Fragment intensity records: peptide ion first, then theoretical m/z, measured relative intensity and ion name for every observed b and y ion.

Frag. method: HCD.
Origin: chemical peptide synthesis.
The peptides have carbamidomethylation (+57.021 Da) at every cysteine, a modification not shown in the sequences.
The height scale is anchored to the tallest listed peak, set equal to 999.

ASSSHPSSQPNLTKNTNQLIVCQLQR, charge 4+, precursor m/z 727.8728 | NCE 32
803.42:999 "y6";
704.35:710 "y5";
916.50:594 "y7";
869.37:419 "b9";
940.45:283 "b18 2+";
175.12:173 "y1";
470.20:168 "b5";
876.42:158 "b17 2+";
544.32:158 "y4";
627.30:127 "b18 3+";
1029.59:124 "y8";
1193.55:114 "b12";
416.26:87 "y3";
781.41:82 "y20 3+";
996.99:80 "b19 2+";
303.18:79 "y2";
159.08:79 "b2";
819.40:75 "b16 2+";
1080.47:75 "b11";
1053.53:62 "b20 2+";
352.68:50 "y5 2+";
1294.60:49 "b13";
435.19:46 "b9 2+";
741.32:40 "b8";
540.74:37 "b11 2+";
402.21:33 "y6 2+";
458.76:31 "y7 2+"

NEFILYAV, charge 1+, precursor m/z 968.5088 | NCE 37
391.16:999 "b3";
244.09:699 "b2";
504.25:63 "b4";
189.12:12 "y2"

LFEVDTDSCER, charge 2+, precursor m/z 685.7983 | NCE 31
882.33:999 "y7";
1110.44:830 "y9";
981.39:773 "y8";
261.16:713 "b2";
767.30:496 "y6";
390.20:382 "b3";
551.22:371 "y4";
666.25:217 "y5";
1257.51:102 "y10";
175.12:98 "y1";
464.19:44 "y3";
491.20:29 "y8 2+";
489.27:27 "b4";
304.16:25 "y2";
629.26:22 "y10 2+";
604.30:12 "b5";
441.67:7 "y7 2+";
555.72:7 "y9 2+";
384.15:3 "y6 2+";
705.35:2 "b6"